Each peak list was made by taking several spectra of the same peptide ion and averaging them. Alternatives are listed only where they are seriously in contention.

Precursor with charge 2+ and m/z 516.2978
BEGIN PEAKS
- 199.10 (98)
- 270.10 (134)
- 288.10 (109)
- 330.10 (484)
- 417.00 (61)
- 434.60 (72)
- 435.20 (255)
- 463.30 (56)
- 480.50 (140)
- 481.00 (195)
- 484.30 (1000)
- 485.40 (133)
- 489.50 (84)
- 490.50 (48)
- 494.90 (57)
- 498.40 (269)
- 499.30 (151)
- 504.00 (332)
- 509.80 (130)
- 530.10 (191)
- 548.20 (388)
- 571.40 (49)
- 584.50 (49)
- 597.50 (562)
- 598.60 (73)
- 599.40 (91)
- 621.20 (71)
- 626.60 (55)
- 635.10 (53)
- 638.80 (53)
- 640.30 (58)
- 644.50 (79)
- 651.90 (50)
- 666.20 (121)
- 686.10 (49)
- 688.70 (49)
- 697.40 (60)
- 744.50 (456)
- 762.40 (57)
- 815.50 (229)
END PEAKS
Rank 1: DTAFIPVLR - 99%
Modified residues: none
Molecular formula: C48H78N12O13
Explained intensity: 52%
Bond coverage: 4 of 8
Organism: Schizosaccharomyces pombe
Order taken from the database: D1-T2, P6-R9
Labelled peaks:
484.30 → y_4
597.50 → y_5
744.50 → y_6
815.50 → y_7
435.20 → b_4
548.20 → b_5
199.10 → b_2-H2O
270.10 → b_3-H2O
288.10 → b_3 or y_2
485.40 → y_4 isotope
598.60 → y_5 isotope

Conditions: Taxon: Schizosaccharomyces pombe. These are CID spectra. Fragment m/z values are accurate only to about 0.5.